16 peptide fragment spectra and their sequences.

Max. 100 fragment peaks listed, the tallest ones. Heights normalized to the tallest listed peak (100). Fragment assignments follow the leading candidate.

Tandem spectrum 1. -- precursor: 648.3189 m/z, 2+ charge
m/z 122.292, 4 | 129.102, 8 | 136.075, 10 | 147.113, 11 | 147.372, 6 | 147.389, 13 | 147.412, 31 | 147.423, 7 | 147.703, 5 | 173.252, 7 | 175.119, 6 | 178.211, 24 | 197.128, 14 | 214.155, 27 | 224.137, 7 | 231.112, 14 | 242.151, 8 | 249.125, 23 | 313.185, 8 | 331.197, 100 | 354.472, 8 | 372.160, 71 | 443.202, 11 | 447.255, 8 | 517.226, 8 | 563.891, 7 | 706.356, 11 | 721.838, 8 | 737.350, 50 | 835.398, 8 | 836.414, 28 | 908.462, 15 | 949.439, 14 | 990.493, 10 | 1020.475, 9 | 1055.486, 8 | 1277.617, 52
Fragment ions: y3+ = 331.197; b3-NH3+ = 372.160; y7+ = 737.350; y8+ = 836.414; a2+ = 214.155; y1+ = 147.113; Y immonium = 136.075; y10-CH4SO+ = 990.493; y1-H2O+ = 129.102; b2+ = 242.151; y3-H2O+ = 313.185; b2-H2O+ = 224.137
Best candidate: QLM[Oxidation]AVGDAYPSK [fairly high]
Bond coverage: 5 of 11
From protein: Tripeptidyl-peptidase 2 (LOC113501996, A0A7E5WG84)
Organism: Trichoplusia ni

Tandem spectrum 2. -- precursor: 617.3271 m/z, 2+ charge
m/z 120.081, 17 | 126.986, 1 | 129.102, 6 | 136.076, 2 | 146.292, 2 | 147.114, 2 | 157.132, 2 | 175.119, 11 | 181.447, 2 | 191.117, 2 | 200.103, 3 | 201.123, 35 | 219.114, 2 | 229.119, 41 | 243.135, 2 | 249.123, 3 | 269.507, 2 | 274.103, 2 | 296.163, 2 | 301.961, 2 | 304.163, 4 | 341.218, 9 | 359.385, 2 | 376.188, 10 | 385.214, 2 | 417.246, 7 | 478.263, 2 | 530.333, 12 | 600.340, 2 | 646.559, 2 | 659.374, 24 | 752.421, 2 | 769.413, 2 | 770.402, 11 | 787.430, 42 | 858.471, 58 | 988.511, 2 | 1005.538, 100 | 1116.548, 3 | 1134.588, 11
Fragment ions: y8+ = 1005.538; y7+ = 858.471; y6+ = 787.430; b2+ = 229.119; a2+ = 201.123; y5+ = 659.374; F immonium = 120.081; y4+ = 530.333; y6-NH3+ = 770.402; y9+ = 1134.588; y1+ = 175.119; b3+ = 376.188; y3+ = 417.246; y2+ = 304.163; internal AQ = 200.103; y8-NH3+ = 988.511; y6-H2O++ = 385.214; y6-H2O+ = 769.413; internal FA = 219.114; internal FA-CO = 191.117; internal EL = 243.135
Best candidate: VEFAQELLER [high]
Bond coverage: 9 of 9
From protein: Uncharacterized protein LOC113504100 isoform X1 (LOC113504100, A0A7E5WPC8)
Organism: Trichoplusia ni

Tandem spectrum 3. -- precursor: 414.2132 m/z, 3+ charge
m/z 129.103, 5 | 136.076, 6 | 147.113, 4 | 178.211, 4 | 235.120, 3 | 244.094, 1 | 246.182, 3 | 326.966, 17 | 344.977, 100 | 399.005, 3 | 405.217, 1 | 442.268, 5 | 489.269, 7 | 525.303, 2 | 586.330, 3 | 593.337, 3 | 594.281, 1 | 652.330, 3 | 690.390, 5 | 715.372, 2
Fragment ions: y5+ = 489.269; Y immonium = 136.076; y1-H2O+ = 129.103; b4+ = 442.268; y1+ = 147.113; y2+ = 246.182; y6+ = 652.330; b5-CH4SO+ = 525.303
Best candidate: KIEAM[Oxidation]YGGEVK [high]
Bond coverage: 5 of 10
From protein: ribose-5-phosphate isomerase (LOC113508342, A0A7E5X385)
Organism: Trichoplusia ni

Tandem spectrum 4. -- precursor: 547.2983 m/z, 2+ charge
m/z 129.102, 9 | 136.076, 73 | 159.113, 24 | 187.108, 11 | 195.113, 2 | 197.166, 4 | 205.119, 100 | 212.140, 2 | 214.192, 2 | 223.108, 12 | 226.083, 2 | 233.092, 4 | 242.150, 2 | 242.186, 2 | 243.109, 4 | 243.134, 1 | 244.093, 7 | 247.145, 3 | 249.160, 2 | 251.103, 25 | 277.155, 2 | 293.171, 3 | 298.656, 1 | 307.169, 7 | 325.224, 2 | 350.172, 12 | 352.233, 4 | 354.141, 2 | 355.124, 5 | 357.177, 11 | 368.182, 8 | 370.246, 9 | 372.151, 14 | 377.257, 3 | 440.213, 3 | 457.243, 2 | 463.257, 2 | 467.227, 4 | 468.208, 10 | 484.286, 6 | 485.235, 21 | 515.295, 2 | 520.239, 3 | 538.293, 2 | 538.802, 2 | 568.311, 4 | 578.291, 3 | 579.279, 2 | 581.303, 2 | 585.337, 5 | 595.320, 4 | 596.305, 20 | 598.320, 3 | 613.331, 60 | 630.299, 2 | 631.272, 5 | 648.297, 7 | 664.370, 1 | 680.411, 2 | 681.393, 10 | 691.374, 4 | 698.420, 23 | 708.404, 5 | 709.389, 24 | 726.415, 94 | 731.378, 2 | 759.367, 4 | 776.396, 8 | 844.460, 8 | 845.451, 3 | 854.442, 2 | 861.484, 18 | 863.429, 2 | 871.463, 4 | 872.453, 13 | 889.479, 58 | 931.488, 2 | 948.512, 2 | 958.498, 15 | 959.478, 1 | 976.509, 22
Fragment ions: y2+ = 205.119; b6+ = 726.415; Y immonium = 136.076; b5+ = 613.331; b7+ = 889.479; internal YS = 251.103; b6-NH3+ = 709.389; a6+ = 698.420; b8+ = 976.509; internal IQNE = 485.235; b5-NH3+ = 596.305; a7+ = 861.484; b8-H2O+ = 958.498; internal QNE = 372.151; b7-NH3+ = 872.453; internal YS-CO = 223.108; y3-H2O+ = 350.172; internal NEI = 357.177; y2-H2O+ = 187.108; b3+ = 370.246; y3+ = 368.182; internal NE = 244.093; b5++ = 307.169; b4+ = 484.286; b6-H2O+ = 708.404; a5+ = 585.337; internal YS-H2O = 233.092; internal QN = 243.109; b7-H2O+ = 871.463; b5-H2O+ = 595.320; b3-H2O+ = 352.233; internal NEIY = 520.239; precursor-H2O++ = 538.293; internal NE-H2O = 226.083; internal IQ = 242.150; a8+ = 948.512; internal IY = 277.155; b2+ = 242.186; a2+ = 214.192; internal QNE-H2O = 354.141; internal IY-CO = 249.160; y4-H2O+ = 463.257; b5-NH3++ = 298.656; internal EI = 243.134; b8-NH3+ = 959.478
Best candidate: KIQNEIYSV [high]
Bond coverage: 7 of 8
From protein: Large ribosomal subunit protein uL16 (LOC113504531, A0A7E5WQP8)
Organism: Trichoplusia ni

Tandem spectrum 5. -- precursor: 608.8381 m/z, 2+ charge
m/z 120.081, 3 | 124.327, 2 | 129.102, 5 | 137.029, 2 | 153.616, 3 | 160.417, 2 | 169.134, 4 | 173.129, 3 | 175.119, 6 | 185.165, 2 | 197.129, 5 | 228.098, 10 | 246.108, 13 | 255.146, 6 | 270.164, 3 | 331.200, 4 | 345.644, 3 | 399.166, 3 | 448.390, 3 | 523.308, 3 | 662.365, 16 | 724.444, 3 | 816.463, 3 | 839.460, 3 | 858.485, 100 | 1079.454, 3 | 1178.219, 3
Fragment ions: y7+ = 858.485; y5+ = 662.365; b3+ = 246.108; b3-H2O+ = 228.098; y1+ = 175.119; internal PV = 197.129; internal PV-CO = 169.134
Best candidate: TGSIPVPYVQR [fairly high]
Bond coverage: 4 of 10

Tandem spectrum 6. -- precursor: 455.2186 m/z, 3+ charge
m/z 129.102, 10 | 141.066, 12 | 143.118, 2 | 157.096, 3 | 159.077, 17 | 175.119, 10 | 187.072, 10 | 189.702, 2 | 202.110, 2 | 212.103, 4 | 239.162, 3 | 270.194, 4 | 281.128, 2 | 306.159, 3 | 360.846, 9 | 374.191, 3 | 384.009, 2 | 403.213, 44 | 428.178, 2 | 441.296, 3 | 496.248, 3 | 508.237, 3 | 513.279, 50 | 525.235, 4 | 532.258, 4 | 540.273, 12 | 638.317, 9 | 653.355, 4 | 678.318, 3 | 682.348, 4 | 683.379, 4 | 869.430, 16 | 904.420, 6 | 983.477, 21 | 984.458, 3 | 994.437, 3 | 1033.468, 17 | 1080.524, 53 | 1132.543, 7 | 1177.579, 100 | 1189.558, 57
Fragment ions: y10+ = 1177.579; y9+ = 1080.524; y3+ = 403.213; y8+ = 983.477; a2+ = 159.077; y7+ = 869.430; y4+ = 540.273; b2+ = 187.072; y1+ = 175.119; internal PPNSEL = 638.317; y9+++ = 360.846; y5+ = 653.355; y9-NH3++ = 532.258; internal PN = 212.103; internal PNSELH = 678.318; y2+ = 306.159; internal PNSE = 428.178; y3++ = 202.110
Best candidate: GEPPNSELHPMR [high]
Bond coverage: 9 of 11

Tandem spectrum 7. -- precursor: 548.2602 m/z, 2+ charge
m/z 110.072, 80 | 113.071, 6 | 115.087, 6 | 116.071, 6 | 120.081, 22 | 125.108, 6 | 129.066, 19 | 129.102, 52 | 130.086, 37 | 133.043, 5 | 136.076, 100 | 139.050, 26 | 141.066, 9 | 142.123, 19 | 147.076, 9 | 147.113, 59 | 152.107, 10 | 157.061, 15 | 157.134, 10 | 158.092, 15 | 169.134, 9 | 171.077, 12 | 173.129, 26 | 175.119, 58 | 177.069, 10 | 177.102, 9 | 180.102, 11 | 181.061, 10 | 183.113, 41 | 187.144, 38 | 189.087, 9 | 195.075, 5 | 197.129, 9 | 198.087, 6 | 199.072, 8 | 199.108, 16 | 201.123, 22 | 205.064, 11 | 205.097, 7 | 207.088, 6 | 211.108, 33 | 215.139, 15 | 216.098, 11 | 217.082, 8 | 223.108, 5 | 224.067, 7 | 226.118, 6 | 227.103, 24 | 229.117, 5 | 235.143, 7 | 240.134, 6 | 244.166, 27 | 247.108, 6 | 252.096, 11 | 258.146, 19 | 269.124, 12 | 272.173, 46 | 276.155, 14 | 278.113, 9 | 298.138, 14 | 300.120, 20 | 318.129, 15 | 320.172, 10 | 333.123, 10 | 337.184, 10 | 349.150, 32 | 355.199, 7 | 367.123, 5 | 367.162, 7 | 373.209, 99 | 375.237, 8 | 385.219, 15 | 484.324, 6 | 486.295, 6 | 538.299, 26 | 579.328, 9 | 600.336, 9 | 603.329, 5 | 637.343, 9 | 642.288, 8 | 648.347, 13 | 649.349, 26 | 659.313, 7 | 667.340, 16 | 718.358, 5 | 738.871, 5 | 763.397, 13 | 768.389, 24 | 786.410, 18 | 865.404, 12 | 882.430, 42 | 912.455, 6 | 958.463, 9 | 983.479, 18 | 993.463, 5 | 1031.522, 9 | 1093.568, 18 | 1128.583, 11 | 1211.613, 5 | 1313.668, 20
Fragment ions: Y immonium = 136.076; y3+ = 373.209; y1+ = 147.113; y1-H2O+ = 129.102; y1-NH3+ = 130.086; internal GQY = 349.150; y2-H2O+ = 258.146; y2+ = 276.155; y6+ = 763.397; b3-CH4SO+ = 269.124; b2+ = 205.064; a2+ = 177.069; b3+ = 333.123; y5+ = 600.336; b2-CH4SO+ = 141.066; b6-CH4SO+ = 659.313; y3-H2O+ = 355.199; y4+ = 486.295
Best candidate: M[Oxidation]GQYNIPEK [high]
Bond coverage: 7 of 8

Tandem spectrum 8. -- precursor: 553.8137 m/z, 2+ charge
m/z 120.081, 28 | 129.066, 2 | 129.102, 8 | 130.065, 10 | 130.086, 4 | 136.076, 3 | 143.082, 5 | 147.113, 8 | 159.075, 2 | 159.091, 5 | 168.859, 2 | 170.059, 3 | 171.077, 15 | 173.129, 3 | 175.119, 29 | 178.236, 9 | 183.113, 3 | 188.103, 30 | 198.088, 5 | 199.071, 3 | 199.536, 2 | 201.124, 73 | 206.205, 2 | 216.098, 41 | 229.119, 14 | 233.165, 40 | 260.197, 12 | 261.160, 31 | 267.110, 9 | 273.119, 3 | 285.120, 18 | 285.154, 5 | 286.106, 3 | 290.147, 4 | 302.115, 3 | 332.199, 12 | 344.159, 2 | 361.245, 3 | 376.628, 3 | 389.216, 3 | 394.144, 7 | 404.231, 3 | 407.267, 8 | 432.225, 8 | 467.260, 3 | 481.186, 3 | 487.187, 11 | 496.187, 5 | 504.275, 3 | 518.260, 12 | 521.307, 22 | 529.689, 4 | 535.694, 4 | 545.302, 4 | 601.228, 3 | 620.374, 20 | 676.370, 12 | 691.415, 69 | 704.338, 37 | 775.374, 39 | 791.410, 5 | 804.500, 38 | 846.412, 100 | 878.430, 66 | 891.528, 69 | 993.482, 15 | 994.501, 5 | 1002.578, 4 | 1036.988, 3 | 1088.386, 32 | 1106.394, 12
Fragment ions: y8+ = 891.528; y6+ = 691.415; b2+ = 216.098; y7+ = 804.500; a2+ = 188.103; F immonium = 120.081; y4+ = 521.307; y5+ = 620.374; b3-H2O+ = 285.120; y2+ = 260.197; y3+ = 407.267; y1-H2O+ = 129.102; y1+ = 147.113; internal AVNF = 432.225; internal AVN = 285.154; b2-H2O+ = 198.088; precursor-NH3++ = 545.302; y1-NH3+ = 130.086; b3-NH3+ = 286.106; b2-NH3+ = 199.071
Best candidate: NTSIAVNFLK [high]
Bond coverage: 8 of 9
From protein: PAT complex subunit CCDC47 (LOC113499597, A0A7E5W5K5)
Organism: Trichoplusia ni

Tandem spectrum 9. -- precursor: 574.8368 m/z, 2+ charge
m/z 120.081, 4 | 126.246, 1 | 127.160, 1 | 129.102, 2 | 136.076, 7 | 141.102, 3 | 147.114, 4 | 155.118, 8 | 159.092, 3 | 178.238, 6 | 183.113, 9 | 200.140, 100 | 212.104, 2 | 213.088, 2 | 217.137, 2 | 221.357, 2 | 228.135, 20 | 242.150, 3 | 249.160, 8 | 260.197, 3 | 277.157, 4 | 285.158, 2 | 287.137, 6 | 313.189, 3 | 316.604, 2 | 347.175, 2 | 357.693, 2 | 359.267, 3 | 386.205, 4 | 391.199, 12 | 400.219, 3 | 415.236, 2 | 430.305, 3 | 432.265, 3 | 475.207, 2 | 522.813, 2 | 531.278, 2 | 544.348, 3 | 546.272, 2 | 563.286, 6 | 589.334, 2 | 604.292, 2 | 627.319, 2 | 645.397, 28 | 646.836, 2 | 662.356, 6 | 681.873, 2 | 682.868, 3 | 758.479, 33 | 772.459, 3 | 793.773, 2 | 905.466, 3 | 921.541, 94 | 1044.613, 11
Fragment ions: a2+ = 200.140; y8+ = 921.541; y7+ = 758.479; y6+ = 645.397; b2+ = 228.135; b3+ = 391.199; internal IY-CO = 249.160; Y immonium = 136.076; internal TNA = 287.137; internal IY = 277.157; y1+ = 147.114; internal TNAV = 386.205; y2+ = 260.197; y4+ = 430.305; y3+ = 359.267; y5+ = 544.348; internal ITNA = 400.219; y1-H2O+ = 129.102; internal NAV = 285.158
Best candidate: NIYITNAVLK [high]
Bond coverage: 8 of 9
From protein: Uncharacterized protein LOC113503406 isoform X1 (LOC113503406, A0A7E5WK35)
Organism: Trichoplusia ni

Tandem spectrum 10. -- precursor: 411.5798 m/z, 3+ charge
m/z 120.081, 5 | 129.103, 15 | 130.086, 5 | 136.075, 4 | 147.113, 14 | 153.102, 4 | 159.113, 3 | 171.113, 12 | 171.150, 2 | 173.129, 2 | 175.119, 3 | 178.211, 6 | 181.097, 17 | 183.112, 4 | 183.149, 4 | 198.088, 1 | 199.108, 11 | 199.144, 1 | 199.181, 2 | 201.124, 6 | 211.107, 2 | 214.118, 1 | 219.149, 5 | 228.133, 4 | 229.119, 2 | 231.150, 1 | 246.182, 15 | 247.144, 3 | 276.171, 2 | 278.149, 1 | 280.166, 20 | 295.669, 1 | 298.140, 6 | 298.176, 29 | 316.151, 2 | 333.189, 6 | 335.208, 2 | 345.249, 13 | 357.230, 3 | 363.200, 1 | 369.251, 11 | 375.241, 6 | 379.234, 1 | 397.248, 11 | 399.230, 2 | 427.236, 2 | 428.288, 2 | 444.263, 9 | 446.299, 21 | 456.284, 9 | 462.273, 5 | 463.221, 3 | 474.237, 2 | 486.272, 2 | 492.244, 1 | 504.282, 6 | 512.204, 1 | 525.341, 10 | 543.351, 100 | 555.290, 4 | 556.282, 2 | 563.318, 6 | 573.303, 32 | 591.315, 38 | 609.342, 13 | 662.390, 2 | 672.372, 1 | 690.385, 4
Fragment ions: y5+ = 543.351; b5+ = 591.315; b5-H2O+ = 573.303; internal VPT = 298.176; y4+ = 446.299; internal VPT-H2O = 280.166; internal PT-H2O = 181.097; y1-H2O+ = 129.103; y2+ = 246.182; y1+ = 147.113; y3+ = 345.249; internal PT-CO = 171.113; internal PT = 199.108; internal VPTV = 397.248; y5-H2O+ = 525.341; internal TV = 201.124; b3+ = 375.241; b4+ = 504.282; a5+ = 563.318; internal VES-H2O = 298.140; y1-NH3+ = 130.086; F immonium = 120.081; internal FV-CO = 219.149; internal TV-H2O = 183.112; b6+ = 690.385; b3-H2O+ = 357.230; internal FV = 247.144; internal FVES = 463.221; internal VE = 229.119; a6+ = 662.390; b2+ = 276.171; y3++ = 173.129; internal VE-H2O = 211.107; b4-H2O+ = 486.272; y4-H2O+ = 428.288; internal VES = 316.151; internal VV-CO = 171.150; b6-H2O+ = 672.372; internal VV = 199.144
Best candidate: KFVESVPTVVK [high]
Bond coverage: 9 of 10
From protein: 39S ribosomal protein L12, mitochondrial (LOC113494754, A0A7E5VL31)
Organism: Trichoplusia ni

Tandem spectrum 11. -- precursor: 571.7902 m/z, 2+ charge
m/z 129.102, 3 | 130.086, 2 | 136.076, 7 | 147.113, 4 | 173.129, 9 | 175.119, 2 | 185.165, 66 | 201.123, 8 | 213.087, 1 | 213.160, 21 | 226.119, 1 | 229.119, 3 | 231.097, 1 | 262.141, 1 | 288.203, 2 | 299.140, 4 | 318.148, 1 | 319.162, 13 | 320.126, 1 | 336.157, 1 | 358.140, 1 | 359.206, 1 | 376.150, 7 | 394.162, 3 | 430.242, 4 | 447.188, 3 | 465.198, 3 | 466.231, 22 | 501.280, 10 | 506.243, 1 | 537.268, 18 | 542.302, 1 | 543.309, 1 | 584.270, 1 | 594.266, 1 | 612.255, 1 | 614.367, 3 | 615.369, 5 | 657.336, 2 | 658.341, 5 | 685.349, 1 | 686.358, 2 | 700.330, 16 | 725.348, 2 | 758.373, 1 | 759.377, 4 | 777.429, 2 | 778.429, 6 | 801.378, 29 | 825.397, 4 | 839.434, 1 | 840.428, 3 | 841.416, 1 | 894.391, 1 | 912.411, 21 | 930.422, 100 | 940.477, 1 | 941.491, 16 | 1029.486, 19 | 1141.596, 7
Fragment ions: y8+ = 930.422; a2+ = 185.165; y7+ = 801.378; y4+ = 466.231; b2+ = 213.160; y8-H2O+ = 912.411; y9+ = 1029.486; y5+ = 537.268; y6+ = 700.330; y3+ = 319.162; internal VE-CO = 201.123; internal ETY-H2O = 376.150; Y immonium = 136.076; y1+ = 147.113; internal ETY = 394.162; internal VE = 229.119; internal ETYA = 465.198; y1-H2O+ = 129.102; y1-NH3+ = 130.086; internal ET-H2O = 213.087; y2+ = 262.141; y9-H2O++ = 506.243; internal TYA = 336.157; internal FGD = 320.126; internal ET = 231.097
Best candidate: LVETYAFGDK [high]
Bond coverage: 9 of 9

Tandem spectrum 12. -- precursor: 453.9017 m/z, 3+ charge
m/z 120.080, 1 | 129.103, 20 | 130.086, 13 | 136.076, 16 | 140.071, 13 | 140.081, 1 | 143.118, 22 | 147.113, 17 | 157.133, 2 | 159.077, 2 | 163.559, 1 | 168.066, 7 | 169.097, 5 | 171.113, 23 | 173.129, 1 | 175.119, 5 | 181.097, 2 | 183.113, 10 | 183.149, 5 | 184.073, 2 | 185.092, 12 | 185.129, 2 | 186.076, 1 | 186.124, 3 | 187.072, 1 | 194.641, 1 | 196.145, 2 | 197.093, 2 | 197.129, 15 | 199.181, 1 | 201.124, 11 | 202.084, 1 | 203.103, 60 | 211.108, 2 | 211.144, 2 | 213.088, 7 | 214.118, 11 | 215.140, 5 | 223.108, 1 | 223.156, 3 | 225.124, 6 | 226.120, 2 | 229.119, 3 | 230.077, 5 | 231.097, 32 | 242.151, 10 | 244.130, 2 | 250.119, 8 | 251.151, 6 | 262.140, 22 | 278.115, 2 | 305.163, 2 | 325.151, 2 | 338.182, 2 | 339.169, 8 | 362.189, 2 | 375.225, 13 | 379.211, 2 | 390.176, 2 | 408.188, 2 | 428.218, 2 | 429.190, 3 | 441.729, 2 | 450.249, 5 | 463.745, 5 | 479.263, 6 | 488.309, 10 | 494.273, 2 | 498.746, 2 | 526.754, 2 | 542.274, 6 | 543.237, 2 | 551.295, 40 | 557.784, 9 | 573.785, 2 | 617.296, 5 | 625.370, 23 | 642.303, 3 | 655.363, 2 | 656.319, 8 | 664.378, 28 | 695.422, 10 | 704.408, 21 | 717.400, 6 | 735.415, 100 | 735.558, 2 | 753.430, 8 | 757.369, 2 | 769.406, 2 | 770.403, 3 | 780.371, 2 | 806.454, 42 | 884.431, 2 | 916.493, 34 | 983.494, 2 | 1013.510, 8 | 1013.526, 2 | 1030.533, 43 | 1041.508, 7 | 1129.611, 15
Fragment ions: y6-H2O+ = 735.415; a2+ = 203.103; y8+ = 1030.533; y7+ = 916.493; b2+ = 231.097; y5+ = 625.370; y2+ = 262.140; y1-H2O+ = 129.103; y1+ = 147.113; Y immonium = 136.076; y9+ = 1129.611; y3+ = 375.225; y1-NH3+ = 130.086; internal VN = 214.118; internal EV-CO = 201.124; y4+ = 488.309; y6+ = 753.430; internal NY-CO = 250.119; y8-NH3+ = 1013.510; b2-H2O+ = 213.088; internal HLID = 479.263; internal YQHL = 542.274; internal HL = 251.151; internal YQH = 429.190; internal HL-CO = 223.156; internal VN-CO = 186.124; internal EV = 229.119; y2-H2O+ = 244.130; internal QHL = 379.211; internal EV-H2O = 211.108; internal NYQH = 543.237; internal NY = 278.115
Best candidate: TEVNYQHLIDK [high]
Bond coverage: 9 of 10
From protein: Titin homolog (LOC113500926, A0A7E5WB68)
Organism: Trichoplusia ni

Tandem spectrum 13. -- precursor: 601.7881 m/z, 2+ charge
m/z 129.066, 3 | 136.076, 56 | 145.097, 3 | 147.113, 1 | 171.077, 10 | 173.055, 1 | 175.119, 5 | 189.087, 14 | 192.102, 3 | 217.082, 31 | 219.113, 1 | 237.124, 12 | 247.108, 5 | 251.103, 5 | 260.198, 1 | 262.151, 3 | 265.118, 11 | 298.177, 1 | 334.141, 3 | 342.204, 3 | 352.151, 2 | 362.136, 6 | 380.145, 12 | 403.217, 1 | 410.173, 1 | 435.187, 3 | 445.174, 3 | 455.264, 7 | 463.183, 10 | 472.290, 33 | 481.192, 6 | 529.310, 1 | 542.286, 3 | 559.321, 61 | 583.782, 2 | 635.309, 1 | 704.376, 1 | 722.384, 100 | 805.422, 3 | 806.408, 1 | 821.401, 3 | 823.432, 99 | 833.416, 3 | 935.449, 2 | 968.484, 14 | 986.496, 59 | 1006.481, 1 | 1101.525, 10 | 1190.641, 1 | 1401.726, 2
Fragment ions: y6+ = 722.384; y7+ = 823.432; y5+ = 559.321; y8+ = 986.496; Y immonium = 136.076; y4+ = 472.290; b2+ = 217.082; a2+ = 189.087; y8-H2O+ = 968.484; internal YT-CO = 237.124; b3+ = 380.145; internal YT = 265.118; b4-H2O+ = 463.183; y9+ = 1101.525; y4-NH3+ = 455.264; b3-H2O+ = 362.136; b4+ = 481.192; y1+ = 175.119; internal YS = 251.103; internal YT-H2O = 247.108; y2+ = 262.151; y7-H2O+ = 805.422; a3+ = 352.151; y6-H2O+ = 704.376; y7-H2O++ = 403.217; internal SPL = 298.177; y7-NH3+ = 806.408
Best candidate: TDYTYSPLSR [high]
Bond coverage: 8 of 9
From protein: Uncharacterized protein LOC113492096 isoform X1 (LOC113492096, A0A7E5VA86)
Organism: Trichoplusia ni

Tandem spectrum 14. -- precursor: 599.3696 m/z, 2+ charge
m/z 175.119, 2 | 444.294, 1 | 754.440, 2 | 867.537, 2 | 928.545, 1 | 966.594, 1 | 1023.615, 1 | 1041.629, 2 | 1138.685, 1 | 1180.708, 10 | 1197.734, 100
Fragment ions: precursor+ = 1197.734; y9+ = 1041.629; b6+ = 754.440; b7+ = 867.537; y1+ = 175.119; b9+ = 1023.615; y8+ = 928.545; y4+ = 444.294; b8+ = 966.594
Best candidate: RLELLELVGR [fairly high]
Bond coverage: 6 of 9
From protein: RNA helicase aquarius (LOC113498637, A0A7E5W2M8)
Organism: Trichoplusia ni

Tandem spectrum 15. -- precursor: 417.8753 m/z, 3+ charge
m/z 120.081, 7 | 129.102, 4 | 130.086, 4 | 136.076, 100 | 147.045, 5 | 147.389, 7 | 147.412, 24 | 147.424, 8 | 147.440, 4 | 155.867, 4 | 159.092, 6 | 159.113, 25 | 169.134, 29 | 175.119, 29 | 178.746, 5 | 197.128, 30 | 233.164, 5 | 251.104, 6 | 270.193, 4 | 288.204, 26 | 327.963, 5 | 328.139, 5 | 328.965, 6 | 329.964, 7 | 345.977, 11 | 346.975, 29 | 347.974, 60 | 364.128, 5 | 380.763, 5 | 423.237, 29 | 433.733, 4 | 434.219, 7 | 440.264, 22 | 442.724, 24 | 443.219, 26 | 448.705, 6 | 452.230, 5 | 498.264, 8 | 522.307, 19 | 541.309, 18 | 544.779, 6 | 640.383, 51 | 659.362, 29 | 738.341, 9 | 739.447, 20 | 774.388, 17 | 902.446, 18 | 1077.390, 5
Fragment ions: Y immonium = 136.076; y5+ = 659.362; y1+ = 175.119; y3+ = 423.237; y7-NH3++ = 443.219; y7-H2O++ = 442.724; y4+ = 522.307; y7+ = 902.446; y6+ = 774.388; F immonium = 120.081; y9++ = 544.779; b2+ = 251.104
Best candidate: YSVQDHVFTR [high]
Bond coverage: 8 of 9

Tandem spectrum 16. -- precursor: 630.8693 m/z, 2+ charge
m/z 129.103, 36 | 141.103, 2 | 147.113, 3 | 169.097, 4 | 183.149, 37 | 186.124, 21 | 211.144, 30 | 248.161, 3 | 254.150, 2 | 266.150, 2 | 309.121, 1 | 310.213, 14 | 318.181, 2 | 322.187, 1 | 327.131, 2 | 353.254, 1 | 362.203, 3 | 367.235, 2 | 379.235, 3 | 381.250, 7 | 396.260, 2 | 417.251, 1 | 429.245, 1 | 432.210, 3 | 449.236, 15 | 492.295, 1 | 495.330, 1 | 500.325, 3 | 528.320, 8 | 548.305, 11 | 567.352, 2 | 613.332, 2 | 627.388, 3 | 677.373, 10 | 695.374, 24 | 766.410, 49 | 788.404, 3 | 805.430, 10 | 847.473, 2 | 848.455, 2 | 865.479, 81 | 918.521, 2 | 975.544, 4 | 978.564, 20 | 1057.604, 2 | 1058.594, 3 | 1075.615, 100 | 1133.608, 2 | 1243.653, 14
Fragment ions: y10+ = 1075.615; y8+ = 865.479; y7+ = 766.410; internal PI-CO = 183.149; y1-H2O+ = 129.103; internal PI = 211.144; y6+ = 695.374; b2+ = 186.124; y9+ = 978.564; y4+ = 449.236; internal PIV = 310.213; y5+ = 548.305; internal PIVAF = 528.320; internal PIVA = 381.250; b2-NH3+ = 169.097; internal PIVAFV = 627.388; y3+ = 362.203; y2+ = 248.161; y1+ = 147.113; y10-NH3+ = 1058.594; b4-NH3+ = 379.235; y4-NH3+ = 432.210; y10-H2O+ = 1057.604; y8-NH3+ = 848.455; internal VAF = 318.181; b3-NH3+ = 266.150; y8-H2O+ = 847.473; b4+ = 396.260; b5+ = 495.330; internal VAFV = 417.251
Best candidate: GKPIVAFVSNTK [high]
Bond coverage: 10 of 11
From protein: Uncharacterized protein LOC113494683 (LOC113494683, A0A7E5VKR0)
Organism: Trichoplusia ni

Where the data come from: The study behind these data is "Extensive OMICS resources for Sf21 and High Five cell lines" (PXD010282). The study covers Spodoptera frugiperda and Trichoplusia ni. Digestion was done with trypsin. Multiply charged fragments may be listed at their singly charged m/z, since the data were charge-deconvoluted.